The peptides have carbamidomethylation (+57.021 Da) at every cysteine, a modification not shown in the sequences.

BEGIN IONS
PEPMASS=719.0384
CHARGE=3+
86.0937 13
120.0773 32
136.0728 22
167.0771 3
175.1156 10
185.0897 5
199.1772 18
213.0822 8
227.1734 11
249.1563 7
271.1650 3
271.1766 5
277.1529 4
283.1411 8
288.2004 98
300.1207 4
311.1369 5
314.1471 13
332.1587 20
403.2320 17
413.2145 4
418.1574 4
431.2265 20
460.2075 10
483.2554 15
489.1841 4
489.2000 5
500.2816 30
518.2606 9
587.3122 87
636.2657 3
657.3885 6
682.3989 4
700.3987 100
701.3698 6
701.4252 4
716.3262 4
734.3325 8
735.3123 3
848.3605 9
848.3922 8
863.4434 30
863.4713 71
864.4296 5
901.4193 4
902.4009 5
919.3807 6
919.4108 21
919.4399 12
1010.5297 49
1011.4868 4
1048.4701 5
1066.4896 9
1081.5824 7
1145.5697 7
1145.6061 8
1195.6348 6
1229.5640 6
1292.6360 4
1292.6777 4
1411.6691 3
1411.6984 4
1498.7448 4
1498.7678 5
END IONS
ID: LLPSFVSSENAFYLSPDIR (prob. 99%)
PTMs: none; Formula: C100H151N23O30; Monoisotopic mass: 2154.0997 Da; Mass error: -2.9 ppm; Intensity explained: 73%; Bonds covered: 12 of 18; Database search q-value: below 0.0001; From protein: Collagen alpha-3(VI) chain (COL6A3, P12111); Protein positions: 2815-2833; Taxon: Homo sapiens; Order not fixed by the main ion series: P3-V6, S8-N10
Assignments:
mz,ion
86.0937,immonium L/I
136.0728,immonium Y
175.1156,y1
185.0897,int(PS)
199.1772,a2
227.1734,b2
271.1766,y2-NH3
277.1529,int(YL)
283.1411,int(FY-CO)
288.2004,y2
300.1207,int(SPD)
311.1369,int(FY)
314.1471,int(PSF-H2O)
332.1587,int(PSF)
403.2320,y3
418.1574,int(SSEN)
431.2265,int(PSFV)
483.2554,y4-NH3
500.2816,y4
518.2606,int(PSFVS)
587.3122,y5
657.3885,b6
682.3989,y6-H2O
700.3987,y6
863.4713,y7
864.4296,y15-NH3^2
1010.5297,y8
1081.5824,y9
1145.5697,b11
1292.6360,b12
1411.6984,y12
1498.7448,y13

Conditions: The sample derives from Homo sapiens. Proteolysis was carried out with trypsin. MS/MS acquired on TripleTOF 5600.